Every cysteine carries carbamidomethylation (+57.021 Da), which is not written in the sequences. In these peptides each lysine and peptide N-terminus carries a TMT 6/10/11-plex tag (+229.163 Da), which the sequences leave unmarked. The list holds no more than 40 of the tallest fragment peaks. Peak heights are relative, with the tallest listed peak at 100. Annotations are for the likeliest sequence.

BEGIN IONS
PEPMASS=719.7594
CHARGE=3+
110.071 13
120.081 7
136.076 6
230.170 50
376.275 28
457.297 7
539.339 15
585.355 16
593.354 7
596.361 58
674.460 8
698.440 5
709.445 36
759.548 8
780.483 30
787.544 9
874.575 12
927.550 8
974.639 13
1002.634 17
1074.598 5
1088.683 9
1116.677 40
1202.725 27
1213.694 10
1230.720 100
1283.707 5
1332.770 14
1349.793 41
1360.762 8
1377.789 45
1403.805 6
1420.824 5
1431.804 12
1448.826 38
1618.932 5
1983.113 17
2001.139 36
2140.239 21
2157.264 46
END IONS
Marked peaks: 1230.720 b7, 596.361 y3, 230.170 intact tag, 2157.264 parent, 1377.789 b8, 1349.793 a8, 1116.677 b6, 1448.826 b9, 709.445 y4, 780.483 y5, 376.275 y1, 1202.725 a7, 1002.634 b5, 539.339 y2, 974.639 a5, 874.575 b4, 1431.804 b9-NH3, 1213.694 b7-NH3, 1088.683 a6, 787.544 b3, 927.550 y6, 759.548 a3, 1360.762 b8-NH3, 674.460 b2, 120.081 imm(F), 136.076 imm(Y), 1420.824 a9, 1618.932 b11
Plausible peptides:
1. SKLSQNNFALGYK [almost certain]
Elemental formula: C90[13C]12H164N21[15N]3O26 | Error: +0.1 ppm | Bond coverage: 11 of 12 | Protein: Non-selective voltage-gated ion channel VDAC3 (VDAC3, Q9Y277) | Protein's organism: Homo sapiens | Neutral mass: 2156.256 Da | Residues whose order the peaks leave open: S1-K2

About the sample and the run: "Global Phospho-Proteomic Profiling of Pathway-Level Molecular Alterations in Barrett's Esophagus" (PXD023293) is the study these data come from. The sample under study is from Homo sapiens. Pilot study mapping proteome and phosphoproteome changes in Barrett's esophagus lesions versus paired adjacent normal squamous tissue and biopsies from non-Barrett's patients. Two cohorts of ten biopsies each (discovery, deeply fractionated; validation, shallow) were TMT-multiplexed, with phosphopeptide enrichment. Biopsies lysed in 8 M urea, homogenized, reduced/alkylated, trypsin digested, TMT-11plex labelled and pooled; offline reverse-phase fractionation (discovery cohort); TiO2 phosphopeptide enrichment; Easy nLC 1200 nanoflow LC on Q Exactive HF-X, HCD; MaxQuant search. The peptides come from proteins digested with trypsin. Source instrument: Q Exactive HF-X. The peak lists were processed by MaxQuant, which moves fragments of known charge to their 1+ m/z.